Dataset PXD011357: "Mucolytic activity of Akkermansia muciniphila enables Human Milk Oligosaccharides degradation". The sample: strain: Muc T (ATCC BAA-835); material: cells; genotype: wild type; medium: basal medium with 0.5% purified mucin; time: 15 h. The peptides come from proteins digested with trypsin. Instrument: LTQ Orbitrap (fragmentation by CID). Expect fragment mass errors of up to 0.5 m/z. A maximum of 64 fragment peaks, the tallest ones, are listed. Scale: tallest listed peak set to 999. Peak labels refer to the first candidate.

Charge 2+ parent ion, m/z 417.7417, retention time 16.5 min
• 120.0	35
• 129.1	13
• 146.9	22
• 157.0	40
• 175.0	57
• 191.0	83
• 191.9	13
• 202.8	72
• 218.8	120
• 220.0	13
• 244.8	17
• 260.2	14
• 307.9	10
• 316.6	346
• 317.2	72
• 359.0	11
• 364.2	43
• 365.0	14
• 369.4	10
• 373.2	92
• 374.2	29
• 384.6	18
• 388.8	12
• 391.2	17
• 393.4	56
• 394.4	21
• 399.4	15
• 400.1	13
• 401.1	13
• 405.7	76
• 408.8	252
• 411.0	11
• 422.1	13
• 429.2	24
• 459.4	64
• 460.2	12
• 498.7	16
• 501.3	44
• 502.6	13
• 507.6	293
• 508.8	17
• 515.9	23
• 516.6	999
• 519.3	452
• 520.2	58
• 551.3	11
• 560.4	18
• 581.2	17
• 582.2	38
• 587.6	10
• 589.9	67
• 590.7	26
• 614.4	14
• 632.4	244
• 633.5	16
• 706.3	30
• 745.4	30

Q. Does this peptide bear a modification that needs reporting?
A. No modification to report.

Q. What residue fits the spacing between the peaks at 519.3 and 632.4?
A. It works out to 113.1, which fits leucine or isoleucine (L/I) (residue mass 113.1).

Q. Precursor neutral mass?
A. (m/z − 1.00728) × 2 = 833.469 Da.

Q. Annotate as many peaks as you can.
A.
146.9: y1 +K
519.3: y4 +PFK
632.4: y5 +L
316.6: y5++
202.8: b2 +SD
501.3: y4-H2O
175.0: a2
408.8: parent-H2O++
120.0: immonium F
520.2: y4 isotope
633.5: y5 isotope

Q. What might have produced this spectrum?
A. SDLPFKK (confidence 99%)

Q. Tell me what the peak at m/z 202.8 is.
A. The ion at m/z 202.8 is b2, corresponding to the first 2 residues (SD), charge 1+.

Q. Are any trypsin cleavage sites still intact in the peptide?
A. Missed cleavages: 1; C-terminal to K6.

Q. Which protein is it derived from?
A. NADH-quinone oxidoreductase subunit H (nuoH, B2ULY6), residues 76 to 82.

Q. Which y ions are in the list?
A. y1, y4 and y5.